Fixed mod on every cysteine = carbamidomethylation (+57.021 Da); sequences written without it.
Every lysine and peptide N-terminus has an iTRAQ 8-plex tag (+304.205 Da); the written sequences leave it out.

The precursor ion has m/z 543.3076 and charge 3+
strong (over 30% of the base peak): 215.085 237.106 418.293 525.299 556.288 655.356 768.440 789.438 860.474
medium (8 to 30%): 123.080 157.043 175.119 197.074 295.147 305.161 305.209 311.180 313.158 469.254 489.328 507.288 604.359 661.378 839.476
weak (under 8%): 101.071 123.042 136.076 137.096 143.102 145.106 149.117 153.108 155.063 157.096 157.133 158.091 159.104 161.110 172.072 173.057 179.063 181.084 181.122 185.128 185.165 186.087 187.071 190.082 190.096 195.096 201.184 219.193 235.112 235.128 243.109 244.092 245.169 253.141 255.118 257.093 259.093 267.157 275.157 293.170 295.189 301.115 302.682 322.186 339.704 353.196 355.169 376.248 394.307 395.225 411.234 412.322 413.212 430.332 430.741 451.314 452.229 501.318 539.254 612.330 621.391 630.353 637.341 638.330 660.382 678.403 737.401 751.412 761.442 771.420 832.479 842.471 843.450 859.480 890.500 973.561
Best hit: LADGQALVSFFR
How sure: 0.99
PTMs: only the fixed ones; Calculated mass: 1626.9036 Da; Mass error: -1.6 ppm; Matched intensity: 50%; Bond coverage: 11 of 11; Protein: RING-type domain-containing protein (PTTT1_LOCUS48364, A0A8J9X9G9); Observed mass: 1626.901 Da; Residues the ladder does not order: none
Ions assigned: imm. Q = 101.071; int(AL-CO) = 157.133; y1-NH3 = 158.091; int(DG) = 173.057; y1 = 175.119; int(AL) = 185.128; int(GQ) = 186.087; int(AD) = 187.071; y3^2 = 235.128; int(ADG) = 244.092; int(DGQ) = 301.115; y2-NH3 = 305.161; tag ion = 305.209; y2 = 322.186; y7-H2O^2 = 411.234; b1 = 418.293; y3-NH3 = 452.229; y3 = 469.254; b2 = 489.328; y4-NH3 = 539.254; y4 = 556.288; b3 = 604.359; y5-H2O = 637.341; y5-NH3 = 638.330; y5 = 655.356; b4 = 661.378; y6-NH3 = 751.412; a5 = 761.442; y6 = 768.440; b5-H2O = 771.420; b5 = 789.438; a6 = 832.479; y7 = 839.476; b6-H2O = 842.471; b6-NH3 = 843.450; b6 = 860.474; b7 = 973.561

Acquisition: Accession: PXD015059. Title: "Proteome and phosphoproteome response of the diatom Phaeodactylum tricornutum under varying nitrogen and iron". Sample: Phaeodactylum tricornutum. Conditions of this sample: material: cells. Protein cleavage by trypsin. The measurements were made on LTQ Orbitrap Velos.